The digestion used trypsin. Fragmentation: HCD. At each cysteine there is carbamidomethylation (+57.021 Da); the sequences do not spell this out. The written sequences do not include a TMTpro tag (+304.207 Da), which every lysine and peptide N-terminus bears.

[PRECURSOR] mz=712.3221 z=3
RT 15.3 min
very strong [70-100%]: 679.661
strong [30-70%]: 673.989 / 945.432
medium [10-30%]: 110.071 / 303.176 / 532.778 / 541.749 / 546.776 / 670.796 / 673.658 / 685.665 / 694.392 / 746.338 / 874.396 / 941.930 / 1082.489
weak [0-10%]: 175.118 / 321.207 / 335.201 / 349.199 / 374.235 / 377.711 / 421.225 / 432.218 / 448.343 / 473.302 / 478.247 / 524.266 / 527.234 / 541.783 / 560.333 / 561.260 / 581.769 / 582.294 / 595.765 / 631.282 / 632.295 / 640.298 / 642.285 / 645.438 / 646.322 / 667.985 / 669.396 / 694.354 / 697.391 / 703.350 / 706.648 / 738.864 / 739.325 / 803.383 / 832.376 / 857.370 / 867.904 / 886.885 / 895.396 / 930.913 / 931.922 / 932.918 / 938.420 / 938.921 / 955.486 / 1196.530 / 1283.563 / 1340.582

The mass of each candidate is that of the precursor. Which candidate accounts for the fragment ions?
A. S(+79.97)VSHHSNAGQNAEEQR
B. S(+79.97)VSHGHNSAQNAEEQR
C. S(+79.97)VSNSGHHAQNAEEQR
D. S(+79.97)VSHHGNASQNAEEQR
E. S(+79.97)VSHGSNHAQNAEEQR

Best fit: E
Matched b and y ions per candidate: 12 for A, 16 for B, 15 for C, 12 for D and 20 for E.

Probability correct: 0.99
Assignments: 110.071 = H immonium; 175.118 = y1; 303.176 = y2; 349.199 = b4-H3PO4 2+; 377.711 = b5-H3PO4 2+; 421.225 = b6-H3PO4 2+; 432.218 = y3; 473.302 = b2-H3PO4; 478.247 = b7-H3PO4 2+; 527.234 = b7 2+; 541.749 = y9 2+; 546.776 = b8-H3PO4 2+; 560.333 = b3-H3PO4; 561.260 = y4; 582.294 = b9-H3PO4 2+; 595.765 = b8 2+; 631.282 = b9 2+; 632.295 = y5; 640.298 = b3-H2O; 642.285 = y11 2+; 646.322 = b10-H3PO4 2+; 670.796 = y12 2+; 679.661 = prec-H3PO4 3+; 697.391 = b4-H3PO4; 703.350 = b11-H3PO4 2+; 706.648 = prec-NH3 3+; 738.864 = b12-H3PO4 2+; 739.325 = y13 2+; 746.338 = y6; 803.383 = b13-H3PO4 2+; 832.376 = y15 2+; 857.370 = y7-NH3; 867.904 = b14-H3PO4 2+; 874.396 = y7; 945.432 = y8; 955.486 = b7-H3PO4; 1082.489 = y9; 1196.530 = y10; 1283.563 = y11; 1340.582 = y12